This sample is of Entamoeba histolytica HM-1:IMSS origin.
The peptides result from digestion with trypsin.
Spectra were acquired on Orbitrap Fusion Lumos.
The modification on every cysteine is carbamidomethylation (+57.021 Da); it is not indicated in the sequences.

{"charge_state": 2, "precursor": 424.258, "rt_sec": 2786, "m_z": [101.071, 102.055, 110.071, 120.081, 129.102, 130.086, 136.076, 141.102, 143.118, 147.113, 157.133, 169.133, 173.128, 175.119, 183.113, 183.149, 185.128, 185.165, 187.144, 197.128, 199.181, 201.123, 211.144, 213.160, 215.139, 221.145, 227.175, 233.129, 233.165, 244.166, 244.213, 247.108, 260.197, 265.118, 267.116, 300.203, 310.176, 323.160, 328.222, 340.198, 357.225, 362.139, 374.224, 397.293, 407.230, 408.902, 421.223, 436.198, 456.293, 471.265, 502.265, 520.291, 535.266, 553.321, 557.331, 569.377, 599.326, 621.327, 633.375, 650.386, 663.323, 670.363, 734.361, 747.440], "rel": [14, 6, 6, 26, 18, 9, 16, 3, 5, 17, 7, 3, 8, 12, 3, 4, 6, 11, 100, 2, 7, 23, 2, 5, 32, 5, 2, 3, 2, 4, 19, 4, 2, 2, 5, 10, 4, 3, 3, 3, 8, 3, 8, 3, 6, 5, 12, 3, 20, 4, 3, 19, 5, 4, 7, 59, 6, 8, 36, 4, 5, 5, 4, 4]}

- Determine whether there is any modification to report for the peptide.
  Yes. Mods: oxidation on M6.

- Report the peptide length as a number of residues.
  Its length is 7 residues.

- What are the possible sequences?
  1. TLLVVM(ox)R | 99%

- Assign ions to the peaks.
  187.144 a2 | 569.377 y5-CH4SO | 633.375 y5 | 215.139 b2 | 456.293 y4-CH4SO | 520.291 y4 | 175.119 y1 | 421.223 y3 | 357.225 y3-CH4SO | 328.222 b3 | 197.128 b2-H2O

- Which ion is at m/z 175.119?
  That peak, m/z 175.119, is y1: the last residue (R), charge 1+.

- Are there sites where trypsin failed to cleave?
  Missed sites: 0.

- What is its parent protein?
  Serine-threonine-isoleucine rich protein, putative (EHI_012330, C4LTM6), residues 2495 to 2501 (shared; other genes: 1).